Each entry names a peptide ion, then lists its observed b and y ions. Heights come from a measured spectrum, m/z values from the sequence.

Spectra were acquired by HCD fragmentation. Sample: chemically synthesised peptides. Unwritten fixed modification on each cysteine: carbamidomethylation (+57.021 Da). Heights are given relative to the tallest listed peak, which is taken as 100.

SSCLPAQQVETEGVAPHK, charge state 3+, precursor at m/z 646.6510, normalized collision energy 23
175.071	3	b2
335.102	13	b3
381.224	3	y3
448.186	10	b4
452.262	3	y4
608.352	3	y6
661.839	1	y12^2
697.357	2	y13^2
745.884	100	y14^2
802.426	17	y15^2
838.442	2	y8
872.393	1	b8
882.441	10	y16^2
967.484	3	y9

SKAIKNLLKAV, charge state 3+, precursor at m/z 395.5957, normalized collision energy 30
118.086	71	y1
189.123	77	y2
216.134	95	b2
287.171	54	b3
317.218	100	y3
321.700	18	b6^2
393.266	41	y7^2
400.255	56	b4
430.302	70	y4
449.808	19	y8^2
485.326	100	y9^2
528.350	22	b5
534.350	27	b10^2
543.386	44	y5
657.429	45	y6
785.524	37	y7

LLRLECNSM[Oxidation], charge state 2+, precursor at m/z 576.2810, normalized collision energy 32
166.053	100	y1
227.175	6	b2
253.085	51	y2
367.128	3	y3
383.277	25	b3
450.242	3	b7^2
493.758	4	b8^2
496.361	9	b4
527.159	3	y4
625.403	53	b5
785.434	25	b6
899.477	63	b7
925.387	12	y7
986.509	36	b8
1038.471	4	y8

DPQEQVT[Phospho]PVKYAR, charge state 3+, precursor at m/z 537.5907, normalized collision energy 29
175.119	11	y1
213.087	28	b2
246.156	7	y2
269.161	8	y4^2
341.146	16	b3
367.221	65	y6^2
457.728	16	y7^2
470.188	12	b4
507.263	25	y8^2
537.314	100	y4
571.292	7	y9^2
598.247	13	b5
635.813	39	y10^2
697.315	6	b6
699.842	8	y11^2
733.436	50	y6

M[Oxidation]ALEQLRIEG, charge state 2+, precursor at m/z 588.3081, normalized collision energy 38
205.082	4	y2
219.080	100	b2
318.166	7	y3
332.164	61	b3
474.267	38	y4
587.351	42	y5
715.410	52	y6
844.452	74	y7
957.536	37	y8
1028.573	11	y9

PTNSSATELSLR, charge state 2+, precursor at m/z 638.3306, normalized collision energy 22
175.119	5	y1
199.108	43	b2
288.203	5	y2
313.151	22	b3
375.235	17	y3
400.183	24	b4
487.215	13	b5
488.319	15	y4
539.280	6	y10^2
558.252	13	b6
589.804	16	y11^2
617.362	13	y5
659.299	2	b7
718.409	38	y6
788.342	7	b8
789.446	40	y7
876.479	43	y8
901.426	6	b9
963.511	39	y9
988.458	3	b10
1077.553	100	y10
1178.601	31	y11

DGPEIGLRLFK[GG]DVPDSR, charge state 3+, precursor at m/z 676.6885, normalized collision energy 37
173.056	2	b2
175.119	9	y1
262.151	100	y2
270.108	7	b3
399.151	14	b4
474.231	24	y4
573.299	35	y5
673.862	3	y10^2
688.326	9	y6
730.404	9	y11^2
758.915	75	y12^2
815.457	34	y13^2
879.979	22	y14^2
928.505	5	y15^2
1077.532	4	y8
1098.594	23	b10
1190.616	4	y9

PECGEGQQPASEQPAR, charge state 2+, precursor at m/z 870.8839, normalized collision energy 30
175.119	6	y1
227.103	15	b2
246.156	1	y2
343.209	26	y3
387.133	17	b3
444.155	5	b4
471.267	14	y4
573.197	15	b5
600.310	6	y5
630.219	3	b6
687.342	13	y6
757.836	6	y14^2
758.277	8	b7
758.379	3	y7
855.432	100	y8
886.336	19	b8
983.490	21	y9
1054.426	2	b10
1111.549	5	y10
1168.571	20	y11
1270.500	1	b12
1297.613	4	y12
1354.635	9	y13
1398.559	2	b13
1514.665	6	y14

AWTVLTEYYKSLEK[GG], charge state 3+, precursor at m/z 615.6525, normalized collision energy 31
258.124	100	b2
261.156	71	y1
359.171	13	b3
390.198	21	y2
522.772	5	y7^2
590.314	18	y4
637.817	32	y9^2
694.359	31	y10^2
718.409	24	y5
728.380	14	b12^2
792.901	6	b13^2
794.417	18	y12^2
881.473	40	y6
1044.536	48	y7
1127.541	10	b9
1173.579	25	y8
1274.626	37	y9
1387.710	19	y10

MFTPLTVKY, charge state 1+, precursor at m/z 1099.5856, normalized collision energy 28
279.116	7	b2
310.176	23	y2
380.164	15	b3
409.245	9	y3
477.217	4	b4
510.292	27	y4
590.301	15	b5
623.376	4	y5
691.348	27	b6
720.429	100	y6
790.417	34	b7
821.477	21	y7
918.512	9	b8
968.545	3	y8

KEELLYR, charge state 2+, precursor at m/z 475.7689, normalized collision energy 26
175.119	7	y1
258.145	4	b2
338.182	8	y2
387.187	4	b3
451.266	11	y3
500.271	58	b4
564.350	15	y4
613.356	2	b5
693.393	63	y5
776.419	3	b6
822.436	100	y6

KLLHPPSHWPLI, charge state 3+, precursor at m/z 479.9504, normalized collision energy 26
132.102	40	y1
242.186	3	b2
245.186	14	y2
246.668	4	b4^2
342.239	43	y3
355.270	2	b3
425.235	1	y7^2
455.767	33	b8^2
473.761	36	y8^2
492.329	41	b4
528.318	8	y4
542.290	5	y9^2
548.806	100	b9^2
597.333	31	b10^2
598.832	4	y10^2
653.875	54	b11^2
655.374	14	y11^2
849.462	5	y7
910.526	9	b8
946.515	9	y8

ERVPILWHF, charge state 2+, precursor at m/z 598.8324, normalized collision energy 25
166.086	12	y1
303.145	61	y2
385.219	5	b3
447.763	4	b7^2
489.224	17	y3
516.293	89	b8^2
534.311	19	y8^2
595.356	10	b5
602.309	7	y4
708.440	38	b6
812.445	8	y6
894.520	100	b7
911.514	3	y7

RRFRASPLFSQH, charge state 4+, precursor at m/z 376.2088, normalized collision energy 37
156.077	100	y1
157.108	3	b2^2
206.131	9	b4^3
229.810	2	b5^3
258.821	13	b6^3
284.135	2	y2
291.172	15	b7^3
308.693	4	b4^2
328.867	4	b8^3
344.212	5	b5^2
371.167	9	y3
436.254	9	b7^2
492.796	14	b8^2
518.236	5	y4
566.330	4	b9^2
609.846	2	b10^2